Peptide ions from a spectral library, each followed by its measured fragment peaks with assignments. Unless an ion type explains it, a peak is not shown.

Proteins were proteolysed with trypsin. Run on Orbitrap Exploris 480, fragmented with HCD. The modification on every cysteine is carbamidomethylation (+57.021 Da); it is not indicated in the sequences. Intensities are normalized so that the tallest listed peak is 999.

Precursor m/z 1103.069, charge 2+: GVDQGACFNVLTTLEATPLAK
120.0800 171 Imm-F
129.1013 422 a2
130.0855 85 y1-NH3
147.1120 127 y1
157.0954 215 b2
183.1477 118 internal PL-CO
186.0860 94 internal QG
201.1221 78 y2-NH3
211.1424 139 internal PL
218.1479 182 y2
244.0918 233 internal DQ
272.1233 161 b3
282.1794 139 internal PLA
301.1129 182 internal DQG
428.2834 999 y4
440.1741 81 b5-NH3
521.2147 88 internal CFNV
528.2354 109 b6
529.3298 235 y5
600.3706 205 y6
729.4149 221 y7
842.4888 179 y8
932.3688 92 b9-NH3
943.5407 242 y9
1044.5905 456 y10
1048.4478 75 b10
1157.6732 662 y11
1256.7418 304 y12
1370.7843 340 y13
1517.8505 226 y14
1677.8855 278 y15
1748.9009 83 y16
1805.9189 156 y17
Confidence: 99%

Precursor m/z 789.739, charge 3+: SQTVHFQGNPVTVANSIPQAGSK
110.0705 111 Imm-H
120.0801 107 Imm-F
129.1014 287 y1-H2O
145.0599 71 internal GS
147.1120 130 y1
169.1327 212 internal PV-CO
173.1277 190 internal TV-CO
197.1270 73 internal PV
201.1224 144 internal TV
216.0966 158 b2
226.1172 112 internal PQ
234.1441 70 y2
280.1641 266 internal PVT-H2O
297.1544 98 internal PQA
298.1748 107 internal PVT
362.2020 119 y4
491.7221 82 b9-NH3++
500.2328 130 b9++
540.2435 73 b10-NH3++
548.7574 103 b10++
569.3044 82 y6-H2O
587.3110 999 y6
639.8098 94 b12-H2O++
640.3127 117 b12-H2O++ iso1
700.3987 100 y7
787.4277 114 y8
828.4019 86 b7
885.4231 100 b8
901.4678 310 y9
972.5068 254 y10
999.4583 717 b9
1071.5656 91 y11
1172.6151 203 y12
1195.5771 73 b11
1278.6211 74 b12-H2O
Confidence: 99%

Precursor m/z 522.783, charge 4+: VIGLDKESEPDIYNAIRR
136.0748 309 Imm-Y
175.1182 389 y1
185.1637 999 a2
213.1584 223 b2
286.1373 71 internal GLD
453.2663 455 y7++
530.9431 85 y13+++
559.3045 505 y9++
569.2862 96 y14+++
623.8222 59 y10++
625.9853 358 y16+++
667.3423 520 y11++
722.8561 118 y12-H2O++
723.3561 129 y12-NH3++
731.8626 565 y12++
775.4192 68 y6-NH3
795.9089 206 y13++
853.4223 272 y14++
Confidence: 99%

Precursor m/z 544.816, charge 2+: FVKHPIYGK
110.0710 196 Imm-H
120.0806 285 Imm-F
129.1021 999 y1-H2O
130.0865 139 y1-NH3
136.0758 78 Imm-Y
147.1128 275 y1
186.1251 68 y2-H2O
187.1081 95 y2-NH3
204.1343 206 y2
219.1493 240 a2
247.1452 35 b2
367.1962 213 y3
421.7480 43 y7++
480.2808 42 y4
494.2858 135 b4-H2O
577.3330 346 y5
714.3915 115 y6
842.4855 114 y7
Confidence: 99%